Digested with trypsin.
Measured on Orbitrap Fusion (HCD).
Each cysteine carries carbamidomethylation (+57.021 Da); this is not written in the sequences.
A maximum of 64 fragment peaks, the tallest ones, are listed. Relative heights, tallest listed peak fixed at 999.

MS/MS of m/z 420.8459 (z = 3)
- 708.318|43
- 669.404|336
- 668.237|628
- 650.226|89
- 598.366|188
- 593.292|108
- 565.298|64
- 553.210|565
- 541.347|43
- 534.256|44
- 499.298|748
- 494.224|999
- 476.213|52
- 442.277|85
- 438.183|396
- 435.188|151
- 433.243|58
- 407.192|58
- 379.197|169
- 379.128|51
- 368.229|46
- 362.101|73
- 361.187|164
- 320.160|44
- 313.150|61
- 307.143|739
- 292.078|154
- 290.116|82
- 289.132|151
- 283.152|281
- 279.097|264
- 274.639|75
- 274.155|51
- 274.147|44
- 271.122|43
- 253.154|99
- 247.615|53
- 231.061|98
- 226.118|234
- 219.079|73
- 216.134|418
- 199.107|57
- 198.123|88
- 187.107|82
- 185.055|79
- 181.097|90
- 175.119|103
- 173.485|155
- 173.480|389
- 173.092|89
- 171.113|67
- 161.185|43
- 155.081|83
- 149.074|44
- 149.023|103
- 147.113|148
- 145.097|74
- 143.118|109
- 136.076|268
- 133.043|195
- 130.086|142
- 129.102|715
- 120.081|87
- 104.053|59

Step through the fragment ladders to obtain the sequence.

With m/z 420.8459 and charge 3+, the precursor has a neutral mass of 1259.516 Da.

Starting from water plus a proton (19.018), the y series reads from the C-terminus:
y1 147.113: +128.095 = K
y2 307.143: +160.030 = C(+57.02)
y3 438.183: +131.040 = M
y4 553.210: +115.027 = D
y5 668.237: +115.027 = D
Taking the last y ion from MH+ leaves 592.29 = a stretch that the mass alone does not identify

b ladder from the N-terminus, baseline proton = 1.007:
b2 216.134: +215.127 = perhaps K + S (order unknown)
b3 379.197: +163.063 = Y
b4 494.224: +115.027 = D
b5 593.292: +99.068 = V
b6 708.318: +115.026 = D

Reading, N- to C-terminus: [215.127 Da]YDVDDMCK (unresolved stretches are given as masses).

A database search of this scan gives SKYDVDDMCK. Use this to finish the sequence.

- SK: calculated 215.127, observed 215.127
Its calculated mass is 1259.516 Da, and the precursor gives 1259.516.

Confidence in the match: 0.99
Peak annotations: 494.22: b_4, 307.14: y_2, 129.10: y_1-18, 668.24: y_5, 553.21: y_4, 216.13: b_2, 438.18: y_3, 136.08: imm(Y), 279.10: internal-YD, 133.04: imm(C(cam)), 379.20: b_3, 361.19: b_3-18, 292.08: internal-MC, 289.13: y_2-18, 147.11: y_1, 130.09: y_1-17, 593.29: b_5, 231.06: internal-DD, 181.10: b_3-18^2, 650.23: y_5-18, 198.12: b_2-18, 290.12: y_2-17, 362.10: internal-DDM, 565.30: a_5, 104.05: imm(M), 407.19: internal-KYD, 199.11: b_2-17, 247.62: b_4^2, 476.21: b_4-18, 708.32: b_6
Likely interfering peptide: ATAVGGPLR (2+, m/z 421.25): 173.09: b_2, 175.12: y_1, 442.28: y_4, 499.30: y_5, 598.37: y_6, 669.40: y_7